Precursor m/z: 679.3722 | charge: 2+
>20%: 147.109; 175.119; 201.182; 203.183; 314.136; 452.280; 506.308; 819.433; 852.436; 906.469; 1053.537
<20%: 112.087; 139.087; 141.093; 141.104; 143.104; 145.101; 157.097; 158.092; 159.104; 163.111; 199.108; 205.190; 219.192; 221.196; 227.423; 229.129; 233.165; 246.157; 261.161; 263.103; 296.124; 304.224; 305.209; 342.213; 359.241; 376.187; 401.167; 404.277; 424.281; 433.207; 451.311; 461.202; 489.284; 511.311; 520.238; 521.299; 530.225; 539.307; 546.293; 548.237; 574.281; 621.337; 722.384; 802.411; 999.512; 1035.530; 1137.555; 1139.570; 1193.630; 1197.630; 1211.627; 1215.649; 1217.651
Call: [+304.2054]-FSPTDFLAR
Match confidence: confident
Also possible: none close
Formula: C56[13C]7H96N15[15N]O17
Calculated monoisotopic mass: 1356.7345 Da
Error: -3.4 ppm
Intensity explained: 55%
Bond coverage: 8 of 8
Precursor neutral mass: 1356.730 Da
Residues the ladder does not order: none
Assignments:
175.119 y1 +R
246.157 y2 +A
359.241 y3 +L
506.308 y4 +F
621.337 y5 +D
722.384 y6 +T
819.433 y7 +P
906.469 y8 +S
452.280 b1 +[+304.2054]-F
539.307 b2 +S
852.436 b5 +PTD
999.512 b6 +F
158.092 y1-NH3
229.129 y2-NH3
342.213 y3-NH3
489.284 y4-NH3
802.411 y7-NH3
521.299 b2-H2O
424.281 a1
511.311 a2
199.108 PT internal
233.165 FL-CO internal
261.161 FL internal
263.103 DF internal
296.124 PTD-H2O internal
314.136 PTD internal
376.187 DFL internal
401.167 SPTD internal
461.202 PTDF internal
112.087 Imm-R-NH3

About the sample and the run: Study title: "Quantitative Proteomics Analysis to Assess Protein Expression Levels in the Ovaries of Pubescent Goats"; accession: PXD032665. Derived from Capra hircus. Sample details: strain: Anhui white goat; material: ovary; itraq mix: prepubertal and pubertal ovaries. Protein digestion was performed with trypsin. Instrument = Q Exactive HF.